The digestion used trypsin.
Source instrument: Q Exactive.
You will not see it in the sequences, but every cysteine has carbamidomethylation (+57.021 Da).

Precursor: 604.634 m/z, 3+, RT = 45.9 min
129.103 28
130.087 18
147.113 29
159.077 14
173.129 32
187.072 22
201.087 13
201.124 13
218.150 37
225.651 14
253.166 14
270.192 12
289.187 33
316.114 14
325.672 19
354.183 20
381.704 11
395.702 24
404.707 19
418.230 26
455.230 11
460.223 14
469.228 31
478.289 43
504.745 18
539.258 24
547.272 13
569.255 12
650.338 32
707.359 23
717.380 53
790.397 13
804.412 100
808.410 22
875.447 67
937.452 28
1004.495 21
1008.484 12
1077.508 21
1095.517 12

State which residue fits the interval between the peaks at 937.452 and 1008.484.
Peak-to-peak difference 71.032; matches alanine (A), residue mass 71.037.

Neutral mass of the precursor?
1810.880 Da, calculated as (m/z − 1.00728) × 3.

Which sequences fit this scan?
LRAHGDGTEASLGEEAAK
Certainty: 0.99

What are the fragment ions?
| m/z | ion |
|---|---|
| 804.41 | y8 |
| 875.45 | y9 |
| 717.38 | y7 |
| 478.29 | b4 |
| 218.15 | y2 |
| 289.19 | y3 |
| 650.34 | b6 |
| 469.23 | b9++ |
| 147.11 | y1 |
| 937.45 | b9 |
| 129.10 | y1-H2O |
| 418.23 | y4 |
| 539.26 | b11-H2O++ |
| 395.70 | b8-H2O++ |
| 707.36 | b7 |
| 808.41 | b8 |
| 187.07 | internal-GE |
| 1004.50 | y10 |
| 1077.51 | b11-H2O |
| 354.18 | b7++ |
| 404.71 | b8++ |
| 325.67 | b6++ |
| 130.09 | y1-NH3 |
| 504.75 | b10++ |
| 316.11 | internal-GEE |
| 253.17 | b2-NH3 |
| 460.22 | b9-H2O++ |
| 159.08 | internal-GT |
| 790.40 | b8-H2O |
| 201.09 | internal-EA |
| 201.12 | y2-NH3 |
| 547.27 | y5 |
| 1095.52 | b11 |
| 270.19 | b2 |
| 1008.48 | b10 |

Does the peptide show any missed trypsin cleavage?
1 in total, after R2.

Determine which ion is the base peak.
The peak at m/z 804.412 comes from y8, that is, the last 8 residues (SLGEEAAK), charge 1+.